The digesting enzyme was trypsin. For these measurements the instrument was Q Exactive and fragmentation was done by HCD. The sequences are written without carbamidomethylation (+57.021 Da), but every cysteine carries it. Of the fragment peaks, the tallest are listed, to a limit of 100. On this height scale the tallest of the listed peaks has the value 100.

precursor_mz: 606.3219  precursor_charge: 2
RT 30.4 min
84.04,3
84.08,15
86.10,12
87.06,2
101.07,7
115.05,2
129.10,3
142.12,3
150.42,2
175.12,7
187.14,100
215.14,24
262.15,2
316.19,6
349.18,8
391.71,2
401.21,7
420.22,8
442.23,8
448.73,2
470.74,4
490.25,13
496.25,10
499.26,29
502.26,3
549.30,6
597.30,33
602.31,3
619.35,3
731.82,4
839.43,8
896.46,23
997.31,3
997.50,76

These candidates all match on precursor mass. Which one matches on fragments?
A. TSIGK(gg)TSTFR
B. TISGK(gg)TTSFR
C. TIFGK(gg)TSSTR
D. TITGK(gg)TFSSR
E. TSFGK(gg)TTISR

D
Per candidate, the matched b and y ions number 1 for A, 4 for B, 4 for C, 13 for D and 2 for E.

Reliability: high, 99%
Fragment matches:
- y1, 175.12
- y2, 262.15
- y3, 349.18
- y4, 496.25
- y5, 597.30
- y6, 839.43
- y6^2, 420.22
- y7, 896.46
- y7^2, 448.73
- y8, 997.50
- y8^2, 499.26
- b2, 215.14
- b3, 316.19
- y8-H2O^2, 490.25
- a2, 187.14
- int TGK(gg), 401.21
- int TGK(gg)T, 502.26
- Imm-L/I, 86.10